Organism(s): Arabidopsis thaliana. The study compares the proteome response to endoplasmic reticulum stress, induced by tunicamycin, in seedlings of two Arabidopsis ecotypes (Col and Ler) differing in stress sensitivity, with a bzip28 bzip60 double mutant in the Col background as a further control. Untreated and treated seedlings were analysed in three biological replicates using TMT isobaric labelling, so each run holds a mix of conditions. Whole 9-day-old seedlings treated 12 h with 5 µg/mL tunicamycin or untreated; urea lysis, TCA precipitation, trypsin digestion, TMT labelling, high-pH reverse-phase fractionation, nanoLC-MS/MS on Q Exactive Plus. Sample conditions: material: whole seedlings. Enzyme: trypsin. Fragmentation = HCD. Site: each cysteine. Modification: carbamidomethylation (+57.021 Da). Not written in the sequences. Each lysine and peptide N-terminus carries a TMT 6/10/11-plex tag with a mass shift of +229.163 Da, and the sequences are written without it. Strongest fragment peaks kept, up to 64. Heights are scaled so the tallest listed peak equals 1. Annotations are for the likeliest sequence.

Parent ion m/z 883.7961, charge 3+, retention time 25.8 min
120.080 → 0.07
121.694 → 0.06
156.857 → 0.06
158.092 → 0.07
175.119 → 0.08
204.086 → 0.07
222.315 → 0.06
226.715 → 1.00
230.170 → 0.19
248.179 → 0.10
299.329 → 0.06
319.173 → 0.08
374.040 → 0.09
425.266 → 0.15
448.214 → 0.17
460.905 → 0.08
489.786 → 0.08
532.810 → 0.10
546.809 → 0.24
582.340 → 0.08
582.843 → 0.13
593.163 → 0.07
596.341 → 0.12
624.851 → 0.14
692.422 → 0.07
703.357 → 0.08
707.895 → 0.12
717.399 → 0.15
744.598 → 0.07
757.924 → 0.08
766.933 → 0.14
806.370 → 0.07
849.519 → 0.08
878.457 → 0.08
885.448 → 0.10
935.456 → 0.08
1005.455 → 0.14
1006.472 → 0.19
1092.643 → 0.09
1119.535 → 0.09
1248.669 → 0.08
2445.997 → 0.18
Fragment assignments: 175.119 is y1 +R, 319.173 is y3 +GS, 448.214 is y4 +E, 806.370 is y8, 1005.455 is y10 +AQ, 849.519 is b3 +FKD, 425.266 is b3 2+, 489.786 is b4 2+ +E, 546.809 is b5 2+ +N, 596.341 is b6 2+ +V, 624.851 is b7 2+ +G, 158.092 is y1-NH3, 707.895 is b9-H2O 2+, 757.924 is b10-NH3 2+, 120.080 is Imm-F, 230.170 is tag ion
Proposed sequence: FKDENVGPSVIAQTAADEGSR - 99%
Mods: only the fixed ones
Molecular formula: C108[13C]8H187N29[15N]2O39
Mass error: -5.5 ppm
Bonds covered: 10 of 20
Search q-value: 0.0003
Observed mass: 2648.366 Da